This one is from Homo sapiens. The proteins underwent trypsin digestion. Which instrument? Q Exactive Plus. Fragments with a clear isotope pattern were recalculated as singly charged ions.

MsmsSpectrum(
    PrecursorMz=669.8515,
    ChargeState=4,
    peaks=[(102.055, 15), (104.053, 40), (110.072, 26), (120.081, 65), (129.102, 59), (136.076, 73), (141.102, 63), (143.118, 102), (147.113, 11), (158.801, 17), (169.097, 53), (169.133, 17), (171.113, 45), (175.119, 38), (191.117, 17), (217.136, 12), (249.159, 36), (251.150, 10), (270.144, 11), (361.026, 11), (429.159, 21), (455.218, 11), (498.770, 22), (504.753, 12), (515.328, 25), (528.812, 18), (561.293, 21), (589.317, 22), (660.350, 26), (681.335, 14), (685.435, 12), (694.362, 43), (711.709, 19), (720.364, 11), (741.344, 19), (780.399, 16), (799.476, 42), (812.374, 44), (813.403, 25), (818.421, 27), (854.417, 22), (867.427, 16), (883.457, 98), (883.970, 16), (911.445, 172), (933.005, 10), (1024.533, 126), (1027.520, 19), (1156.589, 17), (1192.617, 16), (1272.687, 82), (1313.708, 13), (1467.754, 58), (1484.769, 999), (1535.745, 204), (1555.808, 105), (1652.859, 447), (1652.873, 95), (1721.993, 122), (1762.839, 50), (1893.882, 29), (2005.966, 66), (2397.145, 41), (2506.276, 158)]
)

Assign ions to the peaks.
y1 175.119
y4 515.328
y6 685.435
y7 799.476
y9^2 528.812
y11 1272.687
y12^2 694.362
y13 1484.769
y14 1555.808
y15 1652.859
y16^3 589.317
y17^2 933.005
y19^3 711.709
y22 2506.276
b2 171.113
b6 681.335
b7 812.374
b8 911.445
b9 1024.533
b10^2 561.293
b11 1192.617
y13-NH3 1467.754
y15-NH3^2 818.421
a2 143.118
a8 883.457
internal PA-CO 141.102
internal PA 169.097
internal LH 251.150
internal PDTD 429.159
Imm-E 102.055
Imm-M 104.053
Imm-H 110.072

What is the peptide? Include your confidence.
GLMELHMVLPAPDTDEKNGLNLLR
Match probability: 99%
Could also be: none in contention